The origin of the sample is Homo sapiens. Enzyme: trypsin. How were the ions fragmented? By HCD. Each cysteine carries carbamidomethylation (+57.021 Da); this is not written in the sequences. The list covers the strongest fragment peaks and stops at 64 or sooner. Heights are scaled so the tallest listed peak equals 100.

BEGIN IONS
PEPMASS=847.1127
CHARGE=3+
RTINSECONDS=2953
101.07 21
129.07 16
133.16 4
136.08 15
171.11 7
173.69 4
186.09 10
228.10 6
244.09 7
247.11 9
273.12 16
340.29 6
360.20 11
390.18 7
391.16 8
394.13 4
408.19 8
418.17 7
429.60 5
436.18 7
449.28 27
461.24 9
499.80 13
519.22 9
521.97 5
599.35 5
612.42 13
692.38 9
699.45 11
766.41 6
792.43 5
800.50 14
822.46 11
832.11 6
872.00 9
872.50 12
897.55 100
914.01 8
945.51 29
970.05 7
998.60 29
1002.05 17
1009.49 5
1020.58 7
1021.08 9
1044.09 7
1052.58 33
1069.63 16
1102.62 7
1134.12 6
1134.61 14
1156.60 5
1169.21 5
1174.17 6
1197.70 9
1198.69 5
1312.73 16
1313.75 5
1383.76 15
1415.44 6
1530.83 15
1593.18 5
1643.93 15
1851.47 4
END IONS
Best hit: GAGSYTIM(ox)VLFADQATPTSPIRVK [very strong, 99%]
Modified residues: oxidation on M8; Formula: C113H183N29O35S; Share of listed intensity explained: 78%; Backbone bonds with an ion: 18 of 23; Organism: Homo sapiens; Observed mass: 2538.316 Da
Assignments: y8 (897.55) | y19(2+) (1052.58) | y17(2+) (945.51) | y9 (998.60) | y8(2+) (449.28) | a2 (101.07) | y18(2+) (1002.05) | y10 (1069.63) | y12 (1312.73) | b2 (129.07) | b4 (273.12) | y14 (1530.83) | imm(Y) (136.08) | y15 (1643.93) | y13 (1383.76) | y7 (800.50) | y9(2+) (499.80) | y5 (612.42) | y16(2+) M+1 (872.50) | int. IM(ox)V (360.20) | y15(2+) (822.46) | y6 (699.45) | b3 (186.09) | int. M(ox)V (247.11) | y19-CH4SO(2+) M+1 (1021.08) | y13(2+) (692.38) | y16(2+) (872.00) | b6-H2O (519.22) | y11 (1197.70) | a5 (408.19) | b5-H2O (418.17) | y18-CH4SO(2+) (970.05) | b5 (436.18) | y19-CH4SO(2+) (1020.58) | int. DQ (244.09) | y20(2+) (1134.12) | b10 (1009.49) | y11(2+) (599.35)